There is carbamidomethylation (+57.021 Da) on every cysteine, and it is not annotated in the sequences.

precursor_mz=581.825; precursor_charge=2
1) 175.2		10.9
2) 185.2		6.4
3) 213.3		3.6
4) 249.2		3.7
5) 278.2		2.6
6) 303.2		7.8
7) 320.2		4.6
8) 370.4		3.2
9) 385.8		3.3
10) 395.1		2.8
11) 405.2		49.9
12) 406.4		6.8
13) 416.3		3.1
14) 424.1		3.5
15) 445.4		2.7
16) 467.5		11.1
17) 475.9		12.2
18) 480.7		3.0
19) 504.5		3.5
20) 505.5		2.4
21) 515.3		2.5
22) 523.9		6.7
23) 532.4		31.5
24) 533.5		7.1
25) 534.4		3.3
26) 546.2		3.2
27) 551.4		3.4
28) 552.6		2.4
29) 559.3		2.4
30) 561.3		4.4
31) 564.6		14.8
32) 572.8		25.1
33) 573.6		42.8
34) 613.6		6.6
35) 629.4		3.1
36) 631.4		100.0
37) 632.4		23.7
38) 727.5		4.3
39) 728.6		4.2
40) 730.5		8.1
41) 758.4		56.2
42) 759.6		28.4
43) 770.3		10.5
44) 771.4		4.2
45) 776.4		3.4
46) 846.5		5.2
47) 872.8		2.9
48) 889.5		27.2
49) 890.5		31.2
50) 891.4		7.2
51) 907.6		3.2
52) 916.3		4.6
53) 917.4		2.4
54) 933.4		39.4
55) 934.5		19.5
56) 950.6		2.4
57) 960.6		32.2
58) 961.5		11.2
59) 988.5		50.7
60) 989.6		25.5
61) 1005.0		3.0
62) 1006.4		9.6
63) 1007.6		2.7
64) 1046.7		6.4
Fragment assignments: 175.2 = y1, 405.2 = y3, 631.4 = y5, 950.6 = y7, 475.9 = y7^2, 213.3 = b2, 629.4 = b5, 758.4 = b6, 889.5 = b7, 988.5 = b8, 1046.7 = y8-NH3, 515.3 = b4-NH3, 185.2 = a2, 730.5 = a6, 532.4 = b4 or y8^2, 572.8 = precursor-H2O^2, 406.4 = y3 isotope, 632.4 = y5 isotope, 989.6 = b8 isotope
Possible sequences:
1. VLYRPEMVR (near certain, 99%)
Mods: none; Monoisotopic mass: 1161.6328 Da; Explained intensity: 54%; Bond coverage: 6 of 8; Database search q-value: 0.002

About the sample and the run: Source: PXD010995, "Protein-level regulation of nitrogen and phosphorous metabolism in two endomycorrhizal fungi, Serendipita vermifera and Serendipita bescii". The specimen is from Serendipita vermifera MAFF 305830. Recorded for this sample: method: 2D LC-MS/MS, LTQ Orbitrap. enzyme=trypsin. Fragment m/z values are accurate only to about 0.5.